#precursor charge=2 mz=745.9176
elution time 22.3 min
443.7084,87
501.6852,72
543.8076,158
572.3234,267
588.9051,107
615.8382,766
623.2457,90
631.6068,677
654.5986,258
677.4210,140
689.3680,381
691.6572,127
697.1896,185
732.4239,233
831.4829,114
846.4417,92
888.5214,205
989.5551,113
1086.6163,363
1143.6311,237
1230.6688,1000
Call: IFSGPTGVGKSELAK [very high]
Formula: C67H111N17O21
Calculated mass: 1489.8140 Da
Matched intensity: 68%
Cleavages seen: 8 of 14
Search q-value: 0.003
Order taken from the database: G9-K15
Ion assignments:
| m/z | ion |
|---|---|
| 732.4239 | y7 |
| 831.4829 | y8 |
| 888.5214 | y9 |
| 989.5551 | y10 |
| 1086.6163 | y11 |
| 543.8076 | y11++ |
| 1143.6311 | y12 |
| 572.3234 | y12++ |
| 1230.6688 | y13 |
| 615.8382 | y13++ |
| 689.3680 | y14++ |

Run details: Derived from Arabidopsis thaliana. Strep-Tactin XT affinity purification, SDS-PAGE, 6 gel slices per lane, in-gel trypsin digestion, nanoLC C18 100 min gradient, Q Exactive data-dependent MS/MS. Experimental condition: material: rosette leaf, StrepTactin affinity eluate. The protein sample was treated with trypsin for digestion. The instrument used was Q Exactive.